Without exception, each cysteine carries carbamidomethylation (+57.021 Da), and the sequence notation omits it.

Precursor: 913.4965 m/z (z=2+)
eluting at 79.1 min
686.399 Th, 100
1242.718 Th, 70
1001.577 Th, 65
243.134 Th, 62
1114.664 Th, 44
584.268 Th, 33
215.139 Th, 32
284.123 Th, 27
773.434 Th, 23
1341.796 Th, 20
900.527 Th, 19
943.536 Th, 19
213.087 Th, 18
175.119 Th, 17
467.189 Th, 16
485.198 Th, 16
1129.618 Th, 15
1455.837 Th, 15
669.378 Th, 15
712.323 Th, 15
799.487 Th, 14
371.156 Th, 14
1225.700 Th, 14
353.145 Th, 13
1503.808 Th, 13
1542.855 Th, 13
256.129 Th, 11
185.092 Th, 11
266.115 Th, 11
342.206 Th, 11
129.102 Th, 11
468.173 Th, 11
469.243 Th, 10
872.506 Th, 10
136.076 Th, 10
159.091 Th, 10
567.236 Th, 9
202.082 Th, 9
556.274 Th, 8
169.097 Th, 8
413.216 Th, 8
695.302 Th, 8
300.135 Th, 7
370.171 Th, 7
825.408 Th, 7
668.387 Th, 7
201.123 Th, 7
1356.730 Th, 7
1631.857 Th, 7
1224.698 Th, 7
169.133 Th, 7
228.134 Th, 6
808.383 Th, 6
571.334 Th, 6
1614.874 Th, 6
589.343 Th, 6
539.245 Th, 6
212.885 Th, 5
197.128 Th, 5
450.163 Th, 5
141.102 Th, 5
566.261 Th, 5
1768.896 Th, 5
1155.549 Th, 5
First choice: DPASNVQITTIPW(+15.99)IVR
Confidence in the match: likely, 70%
Competing matches: another sequence or form (long shot, 30%)
Precursor neutral mass: 1824.978 Da
What each peak is:
- y5, 686.399
- y10, 1242.718
- y8, 1001.577
- y9, 1114.664
- b6, 584.268
- internal-IT, 215.139
- b3, 284.123
- y11, 1341.796
- y7, 900.527
- b2, 213.087
- y1, 175.119
- b5-H2O, 467.189
- b5, 485.198
- y12, 1455.837
- y5-NH3, 669.378
- b7, 712.323
- y6, 799.487
- b4, 371.156
- y10-NH3, 1225.700
- b4-H2O, 353.145
- y13, 1542.855
- a3, 256.129
- a2, 185.092
- b3-H2O, 266.115
- b5-NH3, 468.173
- internal-PASNV, 469.243
- imm(W), 159.091
- b6-NH3, 567.236
- internal-SN, 202.082
- a6, 556.274
- internal-PA, 169.097
- internal-IPW(+15.99), 413.216
- b7-NH3, 695.302
- internal-PW(+15.99), 300.135
- internal-PASN, 370.171
- b8, 825.408
- y10-H2O, 1224.698
- internal-VQ, 228.134
- b8-NH3, 808.383
- y4-H2O, 571.334
- y4, 589.343
- internal-IT-H2O, 197.128
- internal-PA-CO, 141.102
- b6-H2O, 566.261

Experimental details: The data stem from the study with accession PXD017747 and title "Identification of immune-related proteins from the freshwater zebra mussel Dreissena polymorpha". This one is from Dreissena polymorpha. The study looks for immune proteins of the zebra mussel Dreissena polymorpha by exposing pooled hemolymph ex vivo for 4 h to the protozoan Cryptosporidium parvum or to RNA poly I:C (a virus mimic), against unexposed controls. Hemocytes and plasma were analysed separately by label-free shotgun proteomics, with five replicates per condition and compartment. Hemolymph centrifuged into hemocytes (Tri-reagent extraction) and plasma (acetone precipitation); short SDS-PAGE migration, single band, trypsin digestion; nanoLC C18 90 min gradient, Q Exactive HF data-dependent Top20, spectral counting. Proteolysis: trypsin. Acquisition instrument: Q Exactive HF.